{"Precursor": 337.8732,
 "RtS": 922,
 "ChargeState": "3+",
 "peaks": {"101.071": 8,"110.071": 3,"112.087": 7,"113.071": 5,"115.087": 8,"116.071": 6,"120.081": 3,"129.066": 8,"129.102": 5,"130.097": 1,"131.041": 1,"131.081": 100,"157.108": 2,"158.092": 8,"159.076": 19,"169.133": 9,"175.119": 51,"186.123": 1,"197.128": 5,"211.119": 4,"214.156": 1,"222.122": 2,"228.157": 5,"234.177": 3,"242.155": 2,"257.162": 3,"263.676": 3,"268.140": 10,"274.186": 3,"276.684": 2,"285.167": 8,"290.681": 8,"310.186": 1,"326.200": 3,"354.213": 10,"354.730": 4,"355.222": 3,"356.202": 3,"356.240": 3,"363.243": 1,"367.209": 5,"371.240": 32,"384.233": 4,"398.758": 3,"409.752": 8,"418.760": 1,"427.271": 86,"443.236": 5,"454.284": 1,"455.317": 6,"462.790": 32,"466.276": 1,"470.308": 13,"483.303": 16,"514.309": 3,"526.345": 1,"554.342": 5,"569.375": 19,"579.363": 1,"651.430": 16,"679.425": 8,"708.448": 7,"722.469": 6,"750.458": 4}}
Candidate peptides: {"SAGARVVPVR": "near certain"}
Monoisotopic mass: 1010.5985 Da
Error: -0.7 ppm
Explained intensity: 74%
Source protein: Gamma-glutamyl hydrolase (GGH, Q92820)
Species: Homo sapiens
Measured neutral mass: 1010.598 Da
Fragment annotation:
  131.081 a2
  427.271 y8 2+
  175.119 y1
  371.240 y3
  462.790 y9 2+
  159.076 b2
  569.375 y5
  470.308 y4
  354.213 y3-NH3
  169.133 internal VP-CO
  129.066 internal AG
  101.071 internal AG-CO
  158.092 y1-NH3
  285.167 internal GAR
  112.087 imm. R-NH3
  708.448 y6-NH3
  197.128 internal VP
  443.236 b5
  354.730 y6-NH3 2+
  384.233 internal GARV
  398.758 y7 2+
  274.186 y2
  257.162 y2-NH3
  356.202 internal AGAR
  157.108 y1-H2O
  222.122 b5 2+
  418.760 y8-NH3 2+
  186.123 y3 2+
  363.243 y6 2+

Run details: In terms of species, the sample is from Homo sapiens. The study asks why the celiac disease associated HLA-DQ variants DQ2.5, DQ2.2 and DQ7.5 carry different disease risks by comparing the self-peptides they present. HLA-DQ molecules were affinity purified from nine EBV-transformed B-lymphoblastoid cell lines, three per DQ type, and the bound peptides were eluted. Each cell line had two biological experiments, each run in triplicate by LC-MS/MS, for label-free relative quantification and binding motif analysis. Sample conditions: strain: EBV-transformed B-lymphoblastoid cell line; material: cells; medium: RPMI with 10% fetal calf serum; extract: HLA-DQ bound peptides, anti-DQ affinity purification and acid elution; method: nano-LC C18, Q Exactive data-dependent acquisition, positive mode. Spectra were acquired by HCD fragmentation.